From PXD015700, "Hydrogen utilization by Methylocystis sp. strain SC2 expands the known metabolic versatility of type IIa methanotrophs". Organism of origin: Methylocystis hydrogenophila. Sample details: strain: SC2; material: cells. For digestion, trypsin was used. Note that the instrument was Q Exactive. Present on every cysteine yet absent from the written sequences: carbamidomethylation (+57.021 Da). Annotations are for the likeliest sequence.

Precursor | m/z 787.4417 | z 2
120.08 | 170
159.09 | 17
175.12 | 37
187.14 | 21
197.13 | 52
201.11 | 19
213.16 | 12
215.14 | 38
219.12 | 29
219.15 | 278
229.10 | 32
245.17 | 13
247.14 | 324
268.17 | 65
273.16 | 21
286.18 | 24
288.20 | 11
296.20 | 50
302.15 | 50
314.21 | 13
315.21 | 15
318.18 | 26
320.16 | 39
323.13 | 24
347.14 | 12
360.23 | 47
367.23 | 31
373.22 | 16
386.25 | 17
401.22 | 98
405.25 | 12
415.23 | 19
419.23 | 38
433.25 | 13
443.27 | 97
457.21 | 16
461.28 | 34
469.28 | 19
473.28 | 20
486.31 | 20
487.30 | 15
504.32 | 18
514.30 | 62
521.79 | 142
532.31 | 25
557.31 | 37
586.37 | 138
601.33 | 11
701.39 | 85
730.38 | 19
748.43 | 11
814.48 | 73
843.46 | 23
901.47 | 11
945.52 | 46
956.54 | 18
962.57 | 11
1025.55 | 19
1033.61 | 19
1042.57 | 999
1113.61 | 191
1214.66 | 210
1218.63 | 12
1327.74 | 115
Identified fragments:
immonium F 120.08
y1 175.12
LT-CO internal 187.14
LT-H2O internal 197.13
PM-CO internal 201.11
VL internal 213.16
LT internal 215.14
a2 219.15
PM internal 229.10
b2 247.14
LTA-H2O internal 268.17
LTA internal 286.18
y2 288.20
VLT-H2O internal 296.20
VLT internal 314.21
b3 360.23
b4-H2O 443.27
b4 461.28
y4 473.28
a5 504.32
b5-H2O 514.30
y9++ 521.79
b5 532.31
y10++ 557.31
y5 586.37
y6 701.39
y7 814.48
y8 945.52
y9-NH3 1025.55
y9 1042.57
y10 1113.61
y11 1214.66
y12 1327.74
Match: FVLTAPMIDLANLR, 0.99
Modified residues: none
Calculated monoisotopic mass: 1572.8698 Da
Precursor error: -0.6 ppm
Intensity explained: 83%
Bonds covered: 11 of 13
Order not fixed by the main ion series: F1-V2, A11-N12